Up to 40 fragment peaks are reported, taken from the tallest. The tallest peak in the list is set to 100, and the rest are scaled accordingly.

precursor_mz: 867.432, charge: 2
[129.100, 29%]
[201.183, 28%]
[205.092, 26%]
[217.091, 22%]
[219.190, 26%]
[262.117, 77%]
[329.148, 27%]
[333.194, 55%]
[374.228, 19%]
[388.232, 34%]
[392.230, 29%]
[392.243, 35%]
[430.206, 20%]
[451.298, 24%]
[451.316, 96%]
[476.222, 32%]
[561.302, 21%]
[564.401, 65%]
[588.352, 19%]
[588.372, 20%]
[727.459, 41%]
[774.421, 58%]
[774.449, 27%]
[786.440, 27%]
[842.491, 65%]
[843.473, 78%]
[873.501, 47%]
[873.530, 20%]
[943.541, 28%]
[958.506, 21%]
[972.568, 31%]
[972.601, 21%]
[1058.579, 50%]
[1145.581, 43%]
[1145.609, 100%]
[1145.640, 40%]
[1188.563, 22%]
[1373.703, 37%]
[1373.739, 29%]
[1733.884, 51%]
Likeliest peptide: FGGVDLSDTDYLK[iTRAQ8plex]
Assignment confidence: 0.99
Close rivals: none in contention
Elemental formula: C71[13C]7H120N17[15N]O26
Theoretical neutral mass: 1732.8826 Da
Share of listed intensity explained: 42%
Cleavages seen: 10 of 12
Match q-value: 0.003
Protein: Tyrosinase copper-binding domain-containing protein (Ahy_B03g063277, A0A444ZWV1)
Residues: 369-381
Species: Arachis hypogaea
Annotation:
[129.100, 29%] ?
[201.183, 28%] ?
[205.092, 26%] ?
[217.091, 22%] ?
[219.190, 26%] ?
[262.117, 77%] b3
[329.148, 27%] ?
[333.194, 55%] ?
[374.228, 19%] ?
[388.232, 34%] ?
[392.230, 29%] ?
[392.243, 35%] ?
[430.206, 20%] ?
[451.298, 24%] ?
[451.316, 96%] y1
[476.222, 32%] b5
[561.302, 21%] ?
[564.401, 65%] y2
[588.352, 19%] ?
[588.372, 20%] ?
[727.459, 41%] y3
[774.421, 58%] ?
[774.449, 27%] ?
[786.440, 27%] ?
[842.491, 65%] y4
[843.473, 78%] ?
[873.501, 47%] ?
[873.530, 20%] ?
[943.541, 28%] y5
[958.506, 21%] ?
[972.568, 31%] ?
[972.601, 21%] ?
[1058.579, 50%] y6
[1145.581, 43%] ?
[1145.609, 100%] y7
[1145.640, 40%] ?
[1188.563, 22%] ?
[1373.703, 37%] y9
[1373.739, 29%] ?
[1733.884, 51%] precursor

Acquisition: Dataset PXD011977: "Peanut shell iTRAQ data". Sample organism: Arachis hypogaea. Peptides were generated by digestion with trypsin. The instrument in this experiment was TripleTOF 5600.